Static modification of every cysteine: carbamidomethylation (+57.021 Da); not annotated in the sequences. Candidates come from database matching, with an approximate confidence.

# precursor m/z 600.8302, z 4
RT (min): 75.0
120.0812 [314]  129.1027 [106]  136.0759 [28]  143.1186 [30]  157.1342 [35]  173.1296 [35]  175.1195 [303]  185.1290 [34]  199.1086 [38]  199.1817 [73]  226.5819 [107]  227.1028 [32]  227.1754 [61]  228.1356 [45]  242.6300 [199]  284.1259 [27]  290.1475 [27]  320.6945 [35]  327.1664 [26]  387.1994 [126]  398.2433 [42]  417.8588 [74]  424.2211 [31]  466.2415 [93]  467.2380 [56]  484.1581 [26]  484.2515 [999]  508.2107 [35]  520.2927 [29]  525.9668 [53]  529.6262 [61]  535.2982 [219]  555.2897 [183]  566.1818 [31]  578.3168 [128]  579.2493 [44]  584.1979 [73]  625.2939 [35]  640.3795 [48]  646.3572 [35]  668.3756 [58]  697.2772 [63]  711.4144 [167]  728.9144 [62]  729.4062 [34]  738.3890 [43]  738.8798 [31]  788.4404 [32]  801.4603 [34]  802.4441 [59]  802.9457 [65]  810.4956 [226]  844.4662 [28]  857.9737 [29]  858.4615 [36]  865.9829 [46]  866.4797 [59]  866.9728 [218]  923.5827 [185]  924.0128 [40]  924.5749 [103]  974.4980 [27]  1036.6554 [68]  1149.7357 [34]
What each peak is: y_1 at 175.1195, y_2 at 290.1475, y_3 at 387.1994, y_4 at 484.2515, y_4^2+ at 242.6300, y_5 at 555.2897, y_6 at 668.3756, b_7 at 640.3795, b_7^2+ at 320.6945, b_8 at 711.4144, b_9 at 810.4956, b_10 at 923.5827, b_11 at 1036.6554, b_12 at 1149.7357, b_15^2+ at 728.9144, b_16^2+ at 802.4441, b_17^2+ at 866.9728, y_4-18 at 466.2415, b_17-18^2+ at 857.9737, b_17-17^2+ at 858.4615, internal AL-28 at 157.1342, internal AL at 185.1290, internal LI-28 at 199.1817, internal LI at 227.1754, internal LN at 228.1356, internal ALNV at 398.2433, internal PE[Cation:Al]GFE at 584.1979, internal PE[Cation:Al]GFEL at 697.2772, immonium F at 120.0812, b_16^2+ M+1 at 802.9457
First choice: KGALNVGAVLILPEGFELAPPDR and an aluminium ion in place of three protons (+23.958 Da), position not fixed by the fragments, 90%
Precursor neutral mass: 2399.292 Da

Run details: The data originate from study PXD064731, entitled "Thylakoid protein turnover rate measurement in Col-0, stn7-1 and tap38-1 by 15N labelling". The sample is from Arabidopsis thaliana. Recorded for this sample: strain: Col-0; genotype: wild type; treatment: 15N metabolic labelling. Protein digestion was performed with trypsin. MS2 spectra: HCD, acquired on Orbitrap Exploris 240.